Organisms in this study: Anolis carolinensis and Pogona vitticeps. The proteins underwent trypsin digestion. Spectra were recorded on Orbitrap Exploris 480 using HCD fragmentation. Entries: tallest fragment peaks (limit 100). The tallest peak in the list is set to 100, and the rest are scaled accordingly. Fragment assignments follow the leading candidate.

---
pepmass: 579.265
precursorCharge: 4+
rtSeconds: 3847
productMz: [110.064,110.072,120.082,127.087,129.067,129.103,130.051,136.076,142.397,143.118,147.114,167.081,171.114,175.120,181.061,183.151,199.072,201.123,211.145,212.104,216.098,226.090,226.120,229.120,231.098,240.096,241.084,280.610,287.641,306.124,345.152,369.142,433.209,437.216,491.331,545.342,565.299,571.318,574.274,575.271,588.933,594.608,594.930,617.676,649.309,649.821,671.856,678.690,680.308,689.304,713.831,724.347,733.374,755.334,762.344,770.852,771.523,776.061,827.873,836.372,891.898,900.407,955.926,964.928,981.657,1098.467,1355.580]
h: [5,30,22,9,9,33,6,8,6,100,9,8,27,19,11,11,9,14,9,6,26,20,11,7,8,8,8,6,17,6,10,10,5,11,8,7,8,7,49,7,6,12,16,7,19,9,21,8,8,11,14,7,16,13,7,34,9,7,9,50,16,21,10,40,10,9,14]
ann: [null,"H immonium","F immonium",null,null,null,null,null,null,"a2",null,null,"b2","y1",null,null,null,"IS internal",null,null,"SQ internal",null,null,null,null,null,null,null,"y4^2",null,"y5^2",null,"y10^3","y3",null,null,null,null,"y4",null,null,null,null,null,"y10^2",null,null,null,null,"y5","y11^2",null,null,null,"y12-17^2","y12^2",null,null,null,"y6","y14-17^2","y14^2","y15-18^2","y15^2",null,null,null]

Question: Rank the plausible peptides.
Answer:
#1 GISQEQMNEFRASFN(deam)HFDR (99%)

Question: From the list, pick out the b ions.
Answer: b2.